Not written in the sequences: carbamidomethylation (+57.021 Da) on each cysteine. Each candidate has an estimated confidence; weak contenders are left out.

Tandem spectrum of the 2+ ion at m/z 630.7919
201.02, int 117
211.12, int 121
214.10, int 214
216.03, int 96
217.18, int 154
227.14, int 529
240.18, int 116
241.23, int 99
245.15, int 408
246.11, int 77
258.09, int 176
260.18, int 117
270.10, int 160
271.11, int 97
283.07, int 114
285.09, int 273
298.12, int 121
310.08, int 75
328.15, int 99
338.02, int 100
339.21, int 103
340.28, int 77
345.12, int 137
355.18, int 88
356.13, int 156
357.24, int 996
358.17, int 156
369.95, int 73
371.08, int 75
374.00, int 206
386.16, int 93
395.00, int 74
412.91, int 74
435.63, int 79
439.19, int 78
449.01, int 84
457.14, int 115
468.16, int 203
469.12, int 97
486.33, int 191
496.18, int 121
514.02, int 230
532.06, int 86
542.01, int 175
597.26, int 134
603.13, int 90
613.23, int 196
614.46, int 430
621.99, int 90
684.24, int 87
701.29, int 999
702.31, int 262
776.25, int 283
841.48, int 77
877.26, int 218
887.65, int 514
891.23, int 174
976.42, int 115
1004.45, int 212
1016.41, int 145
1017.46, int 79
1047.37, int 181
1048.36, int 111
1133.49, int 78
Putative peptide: EDEWSQEPIK
Assignment confidence: 99%
Modified residues: none
Molecular formula: C55H81N13O21
Explained intensity: 48%
Bond coverage: 7 of 9
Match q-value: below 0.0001
Protein match: Putative peptidyl-prolyl cis-trans isomerase YacD (yacD, P37566)
Neutral mass: 1259.569 Da
Residues whose order the peaks leave open: E1-D2, I9-K10
Annotation: y2 +IK at 260.18; y3 +P at 357.24; y4 +E at 486.33; y5 +Q at 614.46; y6 +S at 701.29; y7 +W at 887.65; y8 +E at 1016.41; b2 +ED at 245.15; b3 +E at 374.00; y3-H2O at 339.21; b2-H2O at 227.14; b3-H2O at 356.13; a2 at 217.18; precursor-H2O²⁺ at 621.99; y3 isotope at 358.17; y6 isotope at 702.31; y8 isotope at 1017.46

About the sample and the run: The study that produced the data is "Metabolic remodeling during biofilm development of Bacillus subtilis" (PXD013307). The sample under study is from Bacillus subtilis subsp. subtilis NCIB 3610 = ATCC 6051 = DSM 10. Experimental condition: strain: NCIB 3610; material: pellicle biofilm cells; time: 28 h. Cleavage enzyme: trypsin. The spectra were recorded with HCD fragmentation. Fragment m/z values are accurate only to about 0.5.